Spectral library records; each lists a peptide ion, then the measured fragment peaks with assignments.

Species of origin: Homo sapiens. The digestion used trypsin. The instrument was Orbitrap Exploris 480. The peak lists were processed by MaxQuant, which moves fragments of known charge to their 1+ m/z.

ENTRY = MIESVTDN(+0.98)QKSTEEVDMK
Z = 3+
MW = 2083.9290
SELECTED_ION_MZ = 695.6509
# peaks
- 128.1066   2
- 129.1024   17 (y1-18)
- 130.0864   5 (y1-17)
- 131.1180   3
- 143.1179   3
- 147.1128   15 (y1)
- 159.0763   2
- 159.1128   4 (internal-SV-28)
- 167.0451   3
- 167.8301   1
- 169.0974   2 (internal-SV-18)
- 171.0766   3 (internal-ST-18)
- 172.1155   31
- 173.1281   2 (internal-VT-28)
- 175.1192   7
- 183.1485   2
- 187.1081   2 (internal-SV)
- 189.0872   3 (internal-ST)
- 199.0718   4 (internal-ES-18)
- 201.1238   2 (internal-VT)
- 210.0254   7
- 215.1392   2 (internal-IE-28)
- 217.0824   5 (internal-ES)
- 217.1370   100 (a2)
- 219.1325   2
- 238.1192   1
- 239.1506   2
- 240.1347   2
- 242.1506   2
- 243.1340   3 (internal-IE)
- 244.0937   2 (internal-N(+0.98)Q)
- 245.1320   20 (b2)
- 257.1609   3 (internal-QK)
- 267.1173   3
- 278.1537   28 (y2)
- 280.1305   3
- 297.1566   3
- 298.1400   5 (internal-ESV-18)
- 312.1553   2
- 316.1506   2 (internal-ESV)
- 332.1086   4 (internal-TDN(+0.98))
- 371.8635   1
- 374.1748   5 (b3)
- 393.1796   7 (y3)
- 399.1884   4
- 402.0824   4
- 406.1736   2
- 408.1878   8
- 411.2261   2
- 443.1958   2 (b4-18)
- 460.1679   3 (internal-TDN(+0.98)Q)
- 492.2480   4 (y4)
- 508.2633   2
- 566.2268   2
- 588.2625   2
- 591.2012   2
- 597.7866   2 (y10^2)
- 607.1375   3
- 615.2758   2
- 621.2920   4 (y5)
- 633.3487   2
- 651.3123   2
- 651.3681   3
- 652.3235   4
- 665.3409   4
- 667.3487   6
- 677.3359   14
- 678.3419   16
- 679.3533   36
- 712.8146   4 (y12^2)
- 750.3365   3 (y6)
- 754.3331   2 (y13-18^2)
- 789.3636   3
- 812.8687   2 (y14^2)
- 813.3759   5
- 847.3860   2 (y15-18^2)
- 851.3808   6 (y7)
- 878.2101   2
- 889.8832   2
- 917.4305   2
- 938.4160   21 (y8)
- 977.4642   2
- 977.9519   4
- 1032.4481   3
- 1066.5090   9 (y9)
- 1068.4961   1
- 1147.4790   2
- 1177.5438   6 (y10-17)
- 1180.6038   1
- 1194.5750   2 (y10)
- 1195.5669   4
- 1248.5265   5
- 1309.5931   8 (y11)
- 1424.6346   4 (y12)
- 1434.6335   2
- 1525.6693   28 (y13)
- 1564.6674   2
- 1711.7695   22 (y15)
- 1822.8021   20 (y16-18)
- 1840.8137   38 (y16)
$$$$
Chance of being right: 0.95